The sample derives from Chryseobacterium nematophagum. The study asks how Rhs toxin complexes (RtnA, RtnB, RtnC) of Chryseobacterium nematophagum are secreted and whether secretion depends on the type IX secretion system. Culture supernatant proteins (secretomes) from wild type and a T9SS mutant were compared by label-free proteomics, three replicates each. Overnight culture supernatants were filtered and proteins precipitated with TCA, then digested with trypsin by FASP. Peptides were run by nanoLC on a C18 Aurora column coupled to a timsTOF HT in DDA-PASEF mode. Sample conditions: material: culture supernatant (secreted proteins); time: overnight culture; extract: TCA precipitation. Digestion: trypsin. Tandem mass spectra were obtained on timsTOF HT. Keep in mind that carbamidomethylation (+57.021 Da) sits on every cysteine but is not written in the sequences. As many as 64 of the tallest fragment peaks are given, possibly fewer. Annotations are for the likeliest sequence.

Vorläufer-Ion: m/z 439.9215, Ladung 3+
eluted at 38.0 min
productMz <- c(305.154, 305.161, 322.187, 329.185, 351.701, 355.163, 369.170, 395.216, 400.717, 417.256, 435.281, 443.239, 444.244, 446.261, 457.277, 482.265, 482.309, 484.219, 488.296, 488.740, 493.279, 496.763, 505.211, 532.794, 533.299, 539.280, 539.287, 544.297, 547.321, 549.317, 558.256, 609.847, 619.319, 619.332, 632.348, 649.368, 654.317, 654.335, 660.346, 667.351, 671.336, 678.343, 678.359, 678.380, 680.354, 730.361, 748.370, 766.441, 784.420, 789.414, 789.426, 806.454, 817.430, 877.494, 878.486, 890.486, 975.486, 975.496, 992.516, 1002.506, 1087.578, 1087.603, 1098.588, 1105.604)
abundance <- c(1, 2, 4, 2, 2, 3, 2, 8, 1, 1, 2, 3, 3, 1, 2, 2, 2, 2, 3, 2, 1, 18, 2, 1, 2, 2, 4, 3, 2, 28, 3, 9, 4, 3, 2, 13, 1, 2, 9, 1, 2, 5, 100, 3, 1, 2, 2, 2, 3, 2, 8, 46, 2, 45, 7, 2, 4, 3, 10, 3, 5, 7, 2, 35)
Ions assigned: {"678.359": "y5", "806.454": "y6", "877.494": "y7", "1105.604": "y9", "549.317": "y4", "496.763": "y8^2", "992.516": "y8", "609.847": "y10^2", "660.346": "y5-H2O", "395.216": "y6-NH3^2", "789.426": "y6-NH3", "322.187": "y2", "975.486": "y8-NH3", "544.297": "y9-H2O^2", "305.161": "y2-NH3", "329.185": "int. AKE"}
Interpretation: VILDAKENIFR
Confidence: very strong
PTMs: none
Elemental formula: C60H100N16O17
Calculated mass: 1316.7452 Da
Matched intensity: 72%
Measured neutral mass: 1316.743 Da